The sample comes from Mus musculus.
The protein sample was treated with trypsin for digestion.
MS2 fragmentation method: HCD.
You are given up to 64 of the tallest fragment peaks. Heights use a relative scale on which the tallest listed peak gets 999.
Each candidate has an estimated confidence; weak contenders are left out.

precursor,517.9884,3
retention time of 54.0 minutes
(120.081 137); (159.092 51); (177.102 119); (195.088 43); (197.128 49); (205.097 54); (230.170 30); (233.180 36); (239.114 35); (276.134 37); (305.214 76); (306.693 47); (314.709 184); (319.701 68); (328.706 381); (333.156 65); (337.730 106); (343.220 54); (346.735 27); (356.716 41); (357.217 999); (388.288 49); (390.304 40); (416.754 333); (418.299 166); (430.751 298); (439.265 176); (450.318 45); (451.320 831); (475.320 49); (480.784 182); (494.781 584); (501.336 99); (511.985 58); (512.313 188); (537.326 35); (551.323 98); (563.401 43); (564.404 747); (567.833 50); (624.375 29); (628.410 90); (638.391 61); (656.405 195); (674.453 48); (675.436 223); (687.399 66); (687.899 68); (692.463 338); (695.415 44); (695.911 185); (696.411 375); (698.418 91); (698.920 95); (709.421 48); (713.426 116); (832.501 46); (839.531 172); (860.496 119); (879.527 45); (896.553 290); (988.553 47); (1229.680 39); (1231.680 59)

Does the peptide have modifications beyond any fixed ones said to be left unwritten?
Yes, report a TMTpro tag on the N-terminus and a TMTpro tag on K8.

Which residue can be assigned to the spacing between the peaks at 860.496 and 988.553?
A difference of 128.057 is observed; it matches glutamine (Q), residue mass 128.059.

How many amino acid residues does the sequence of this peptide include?
Residue count: 8.

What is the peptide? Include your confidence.
[TMTpro]-ITHGFQLK[TMTpro] (99%)

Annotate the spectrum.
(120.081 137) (Imm-F); (159.092 51) (unknown); (177.102 119) (internal-GF-CO); (195.088 43) (internal-HG); (197.128 49) (unknown); (205.097 54) (internal-GF); (230.170 30) (unknown); (233.180 36) (unknown); (239.114 35) (internal-TH); (276.134 37) (internal-FQ); (305.214 76) (whole tag); (306.693 47) (unknown); (314.709 184) (unknown); (319.701 68) (b3-H2O 2+); (328.706 381) (b3 2+); (333.156 65) (internal-GFQ); (337.730 106) (unknown); (343.220 54) (unknown); (346.735 27) (y3 2+); (356.716 41) (unknown); (357.217 999) (b4 2+); (388.288 49) (unknown); (390.304 40) (a1); (416.754 333) (unknown); (418.299 166) (b1); (430.751 298) (b5 2+); (439.265 176) (unknown); (450.318 45) (unknown); (451.320 831) (y1); (475.320 49) (unknown); (480.784 182) (unknown); (494.781 584) (b6 2+); (501.336 99) (b2-H2O); (511.985 58) (precursor-H2O 3+); (512.313 188) (precursor-NH3 3+); (537.326 35) (unknown); (551.323 98) (b7 2+); (563.401 43) (unknown); (564.404 747) (y2); (567.833 50) (y7 2+); (624.375 29) (unknown); (628.410 90) (a3); (638.391 61) (b3-H2O); (656.405 195) (b3); (674.453 48) (y3-H2O); (675.436 223) (y3-NH3); (687.399 66) (unknown); (687.899 68) (unknown); (692.463 338) (y3); (695.415 44) (b4-H2O); (695.911 185) (unknown); (696.411 375) (unknown); (698.418 91) (unknown); (698.920 95) (unknown); (709.421 48) (unknown); (713.426 116) (b4); (832.501 46) (a5); (839.531 172) (y4); (860.496 119) (b5); (879.527 45) (y5-NH3); (896.553 290) (y5); (988.553 47) (b6); (1229.680 39) (unknown); (1231.680 59) (unknown)